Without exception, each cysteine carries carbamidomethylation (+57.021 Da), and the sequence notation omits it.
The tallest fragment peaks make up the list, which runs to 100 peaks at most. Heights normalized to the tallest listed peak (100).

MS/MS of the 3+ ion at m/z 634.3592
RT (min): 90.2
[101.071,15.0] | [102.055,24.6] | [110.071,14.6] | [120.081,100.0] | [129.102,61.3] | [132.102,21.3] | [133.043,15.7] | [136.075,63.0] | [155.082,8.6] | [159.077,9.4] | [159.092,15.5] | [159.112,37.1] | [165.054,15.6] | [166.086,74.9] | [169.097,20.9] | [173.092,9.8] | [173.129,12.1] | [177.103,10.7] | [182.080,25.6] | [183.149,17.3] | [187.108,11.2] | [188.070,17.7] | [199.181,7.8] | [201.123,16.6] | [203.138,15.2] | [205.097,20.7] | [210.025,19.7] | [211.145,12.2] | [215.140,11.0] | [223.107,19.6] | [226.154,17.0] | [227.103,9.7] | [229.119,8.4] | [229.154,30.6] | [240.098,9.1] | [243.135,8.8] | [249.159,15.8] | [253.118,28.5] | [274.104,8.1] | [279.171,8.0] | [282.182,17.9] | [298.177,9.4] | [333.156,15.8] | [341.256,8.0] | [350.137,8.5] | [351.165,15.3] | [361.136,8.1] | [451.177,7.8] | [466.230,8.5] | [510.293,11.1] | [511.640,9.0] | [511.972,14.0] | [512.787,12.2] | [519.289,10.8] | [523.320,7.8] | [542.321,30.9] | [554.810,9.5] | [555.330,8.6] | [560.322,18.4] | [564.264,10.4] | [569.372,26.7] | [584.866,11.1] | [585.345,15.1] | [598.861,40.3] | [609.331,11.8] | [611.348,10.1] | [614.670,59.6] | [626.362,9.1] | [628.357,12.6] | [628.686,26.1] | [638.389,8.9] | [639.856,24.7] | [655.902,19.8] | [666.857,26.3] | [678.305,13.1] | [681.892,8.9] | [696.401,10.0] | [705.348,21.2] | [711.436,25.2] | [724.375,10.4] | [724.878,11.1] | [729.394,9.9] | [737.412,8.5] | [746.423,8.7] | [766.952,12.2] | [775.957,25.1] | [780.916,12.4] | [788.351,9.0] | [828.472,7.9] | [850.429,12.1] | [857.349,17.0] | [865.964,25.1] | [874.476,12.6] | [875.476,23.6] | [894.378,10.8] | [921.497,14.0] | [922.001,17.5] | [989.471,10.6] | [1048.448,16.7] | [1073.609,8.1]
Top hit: K[+42.0470]GIIDCVVRIPKEQGF
Est. probability: 0.80
Could also be: other (confidence 0.20)
Ion assignments: 101.071 (immonium Q), 102.055 (immonium E), 120.081 (immonium F), 133.043 (immonium C(cam)), 166.086 (y1), 205.097 (y2-18), 211.145 (b2-17), 223.107 (y2), 333.156 (y3-18), 341.256 (b3), 351.165 (y3), 542.321 (b9^2), 598.861 (b10^2), 628.357 (prec-18^3), 628.686 (prec-17^3), 638.389 (b11-18^2), 666.857 (y11^2), 711.436 (b12^2), 724.375 (y12^2), 724.878 (y12^2+i), 729.394 (b6), 766.952 (b13-18^2), 775.957 (b13^2), 780.916 (y13^2), 865.964 (y15^2), 1073.609 (y9)

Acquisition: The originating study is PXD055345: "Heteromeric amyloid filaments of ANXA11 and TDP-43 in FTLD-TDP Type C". Source species: Homo sapiens. Experimental condition: material: prefrontal cortex, sarkosyl-insoluble filament extract; clinical group: FTLD-TDP type C; extract: sarkosyl-insoluble, chymotrypsin digest; fraction: 2. Proteins were digested with chymotrypsin. Mass spectrometer: Q Exactive Plus. Fragmentation method: HCD.